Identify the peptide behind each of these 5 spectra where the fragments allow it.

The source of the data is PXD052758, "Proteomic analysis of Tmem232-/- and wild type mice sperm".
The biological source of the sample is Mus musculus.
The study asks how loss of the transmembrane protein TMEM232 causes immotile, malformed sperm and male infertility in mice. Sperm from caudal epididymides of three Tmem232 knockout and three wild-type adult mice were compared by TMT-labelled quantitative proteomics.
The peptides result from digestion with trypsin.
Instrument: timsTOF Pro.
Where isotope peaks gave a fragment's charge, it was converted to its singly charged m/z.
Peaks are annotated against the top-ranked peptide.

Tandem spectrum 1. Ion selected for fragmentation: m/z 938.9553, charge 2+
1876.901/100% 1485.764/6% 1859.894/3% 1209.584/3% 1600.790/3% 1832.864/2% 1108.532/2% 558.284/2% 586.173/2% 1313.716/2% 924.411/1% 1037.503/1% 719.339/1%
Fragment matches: {"y13+": 1485.764, "y14+ +D": 1600.790, "b5+": 586.173, "prec+": 1876.901}
Call: FEDGDLTLYQSNAILR and a sodium ion in place of a proton (+21.982 Da), position not fixed by the fragments (confidence 40%); else something unlisted (confidence 60%)

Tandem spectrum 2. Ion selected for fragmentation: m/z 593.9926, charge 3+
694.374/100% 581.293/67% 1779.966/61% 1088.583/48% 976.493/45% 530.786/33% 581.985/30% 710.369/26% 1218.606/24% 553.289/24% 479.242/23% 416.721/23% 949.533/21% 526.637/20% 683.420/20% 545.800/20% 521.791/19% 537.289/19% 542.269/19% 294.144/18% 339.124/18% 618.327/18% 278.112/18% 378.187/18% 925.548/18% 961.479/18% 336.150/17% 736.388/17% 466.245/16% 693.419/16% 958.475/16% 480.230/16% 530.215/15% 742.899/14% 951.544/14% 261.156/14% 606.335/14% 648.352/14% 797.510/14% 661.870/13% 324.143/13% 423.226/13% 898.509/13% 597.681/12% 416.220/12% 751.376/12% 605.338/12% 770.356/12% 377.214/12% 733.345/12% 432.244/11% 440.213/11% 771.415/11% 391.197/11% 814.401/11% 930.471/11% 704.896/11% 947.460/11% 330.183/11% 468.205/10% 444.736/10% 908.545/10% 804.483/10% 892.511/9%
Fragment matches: {"y4+": 432.244, "y8+": 892.511, "y9+ +G": 949.533, "b5+": 468.205, "b6+ +L": 581.293, "b7+ +L": 694.374, "b8++ +H": 416.220, "b9++ +G": 444.736, "b11+ +SL": 1088.583, "b12++ +F": 618.327, "b10-H2O++": 479.242, "a5+": 440.213, "prec+": 1779.966}
Call: GEALD[-18.0106]LLHGSLFLSTPK (confidence 55%); else GE[-18.0106]ALDLLHGSLFLSTPK (confidence 30%); else something unlisted (confidence 15%)
Protein match: L-lactate dehydrogenase C chain (Ldhc, P00342)

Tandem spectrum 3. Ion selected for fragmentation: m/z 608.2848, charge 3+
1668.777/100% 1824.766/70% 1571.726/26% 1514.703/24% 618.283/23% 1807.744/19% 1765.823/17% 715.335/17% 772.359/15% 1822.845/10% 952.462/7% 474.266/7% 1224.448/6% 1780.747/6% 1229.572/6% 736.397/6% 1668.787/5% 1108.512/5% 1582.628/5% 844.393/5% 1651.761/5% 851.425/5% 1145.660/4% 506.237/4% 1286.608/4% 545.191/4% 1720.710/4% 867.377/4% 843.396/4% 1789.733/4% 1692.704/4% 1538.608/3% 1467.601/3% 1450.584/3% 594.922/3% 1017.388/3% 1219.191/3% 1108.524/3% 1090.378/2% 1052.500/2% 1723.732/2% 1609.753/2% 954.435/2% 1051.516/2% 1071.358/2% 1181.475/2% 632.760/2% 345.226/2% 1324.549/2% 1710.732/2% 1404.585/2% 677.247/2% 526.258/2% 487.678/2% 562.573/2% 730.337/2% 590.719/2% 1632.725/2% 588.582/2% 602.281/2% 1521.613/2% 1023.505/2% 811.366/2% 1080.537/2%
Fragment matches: none made
Call: not identified

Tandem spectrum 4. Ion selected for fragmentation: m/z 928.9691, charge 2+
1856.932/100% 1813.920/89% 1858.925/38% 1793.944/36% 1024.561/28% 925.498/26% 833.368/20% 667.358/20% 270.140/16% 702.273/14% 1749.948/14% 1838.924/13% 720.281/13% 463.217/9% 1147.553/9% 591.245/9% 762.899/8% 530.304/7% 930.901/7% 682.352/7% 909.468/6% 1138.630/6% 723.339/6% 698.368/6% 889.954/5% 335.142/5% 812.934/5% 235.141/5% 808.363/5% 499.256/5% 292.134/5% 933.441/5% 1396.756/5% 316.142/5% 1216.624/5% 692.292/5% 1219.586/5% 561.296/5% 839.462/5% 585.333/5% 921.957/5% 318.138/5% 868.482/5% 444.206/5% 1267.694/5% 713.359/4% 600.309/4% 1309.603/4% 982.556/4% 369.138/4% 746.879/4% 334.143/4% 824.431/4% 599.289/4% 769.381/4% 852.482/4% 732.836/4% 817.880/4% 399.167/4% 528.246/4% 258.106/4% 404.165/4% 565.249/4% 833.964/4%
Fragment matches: {"y4+": 530.304, "y5+ +H": 667.358, "y7+ +SK[+43.0058]": 925.498, "y8+ +V": 1024.561, "y11++ +EEI": 698.368, "b3+ +M[+15.9949]SV": 334.143, "b5+ +QE": 591.245, "b6+ +E": 720.281, "b7+ +I": 833.368, "b6-H2O+": 702.273, "b11-H2O+": 1309.603, "a6+": 692.292, "prec+": 1856.932, "int. SVQE": 444.206}
Call: M[+15.9949]SVQEEIVSK[+43.0058]HNQLR (confidence 75%); else something unlisted (confidence 25%)

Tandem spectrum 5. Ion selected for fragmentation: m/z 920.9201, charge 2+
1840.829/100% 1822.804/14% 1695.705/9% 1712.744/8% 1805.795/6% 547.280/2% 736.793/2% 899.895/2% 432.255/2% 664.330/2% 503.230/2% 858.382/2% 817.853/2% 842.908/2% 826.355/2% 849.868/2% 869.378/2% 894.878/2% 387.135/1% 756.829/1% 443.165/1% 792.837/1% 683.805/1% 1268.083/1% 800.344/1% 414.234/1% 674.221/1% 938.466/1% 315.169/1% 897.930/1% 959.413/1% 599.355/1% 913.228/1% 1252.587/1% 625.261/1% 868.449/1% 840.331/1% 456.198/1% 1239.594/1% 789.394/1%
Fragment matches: {"y3+ +ERK": 432.255, "y4+ +D": 547.280, "y6+ +LE": 789.394, "y13+": 1712.744, "b6+": 800.344, "y3-H2O+": 414.234, "y13-NH3+": 1695.705}
Call: QLHEYETELEDERK plus a sodium ion in place of a proton (+21.982 Da), site not determined (confidence 40%); else something unlisted (confidence 60%)